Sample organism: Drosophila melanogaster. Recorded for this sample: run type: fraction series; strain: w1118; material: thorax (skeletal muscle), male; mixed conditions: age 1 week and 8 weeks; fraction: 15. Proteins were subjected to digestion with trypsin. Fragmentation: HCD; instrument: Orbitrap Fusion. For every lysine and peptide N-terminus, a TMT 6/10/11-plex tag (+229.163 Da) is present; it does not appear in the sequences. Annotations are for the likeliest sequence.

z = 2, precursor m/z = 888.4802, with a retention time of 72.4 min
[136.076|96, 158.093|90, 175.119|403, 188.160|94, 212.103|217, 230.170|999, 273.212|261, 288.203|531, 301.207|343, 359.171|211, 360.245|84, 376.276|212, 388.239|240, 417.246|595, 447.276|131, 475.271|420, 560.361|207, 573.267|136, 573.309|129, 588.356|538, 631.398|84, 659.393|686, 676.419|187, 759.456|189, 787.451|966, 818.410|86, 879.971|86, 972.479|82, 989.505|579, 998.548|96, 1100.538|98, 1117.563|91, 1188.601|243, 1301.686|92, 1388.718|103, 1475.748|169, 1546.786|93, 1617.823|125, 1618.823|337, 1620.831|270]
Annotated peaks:
158.093,y_1-NH3
175.119,y_1
212.103,internal PN
230.170,cleaved tag
273.212,a_1
288.203,y_2
301.207,b_1
359.171,internal PNF
360.245,a_2
388.239,b_2
417.246,y_3
447.276,a_3
475.271,b_3
560.361,a_4
573.267,internal PNFVD
588.356,b_4
631.398,a_5
659.393,b_5
759.456,a_6
787.451,b_6
879.971,precursor-NH3^2
972.479,y_8-NH3
989.505,y_8
998.548,b_8
1100.538,y_9-NH3
1117.563,y_9
1188.601,y_10
1301.686,y_11
1388.718,y_12
1475.748,y_13
Putative peptide: ASSLAQPNFVDEIR
Estimated probability: 99%
Mods: only the fixed ones
Formula: C75[13C]4H127N20[15N]O25
Share of listed intensity explained: 85%
Bonds covered: 10 of 13
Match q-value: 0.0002
Taxon: Drosophila melanogaster
Observed mass: 1774.946 Da
Residues the ladder does not order: P7-N8, F9-D11